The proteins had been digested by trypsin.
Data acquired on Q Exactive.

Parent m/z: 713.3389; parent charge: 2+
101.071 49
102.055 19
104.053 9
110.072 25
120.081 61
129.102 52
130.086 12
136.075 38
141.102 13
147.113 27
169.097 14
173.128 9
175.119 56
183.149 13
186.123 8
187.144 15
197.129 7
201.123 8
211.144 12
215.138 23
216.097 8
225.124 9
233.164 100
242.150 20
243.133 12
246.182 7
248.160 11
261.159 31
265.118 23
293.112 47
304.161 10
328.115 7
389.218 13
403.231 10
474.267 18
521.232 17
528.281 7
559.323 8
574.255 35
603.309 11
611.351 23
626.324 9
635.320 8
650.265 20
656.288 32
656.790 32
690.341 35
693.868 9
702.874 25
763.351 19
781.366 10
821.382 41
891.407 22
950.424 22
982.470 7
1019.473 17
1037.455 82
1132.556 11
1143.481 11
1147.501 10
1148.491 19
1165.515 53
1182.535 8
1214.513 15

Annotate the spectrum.
y1 at 175.12; y2 at 304.16; y3 at 403.23; y4 at 474.27; y5 at 603.31; y6 at 690.34; y7 at 821.38; y8 at 950.42; y9 at 1037.46; y10 at 1165.52; b2 at 261.16; b3 at 389.22; y10-H2O at 1147.50; y10-NH3 at 1148.49; y10-H2O^2 at 574.26; a2 at 233.16; internal-QS at 216.10; internal-IQ at 242.15; Q immonium at 101.07; E immonium at 102.06; M immonium at 104.05; F immonium at 120.08

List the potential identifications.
{"FIQSEMSEAVER": "very strong"}

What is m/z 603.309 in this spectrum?
At m/z 603.309: y5, corresponding to the last 5 residues (EAVER), charge 1+.

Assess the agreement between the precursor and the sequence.
The deviation from the calculated m/z of 713.3376 is +1.9 ppm.

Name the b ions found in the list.
b2 and b3.

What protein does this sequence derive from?
Protein PRRC2B (PRRC2B, Q5JSZ5, Homo sapiens), residues 494 to 505; it is shared, with other genes numbering 1.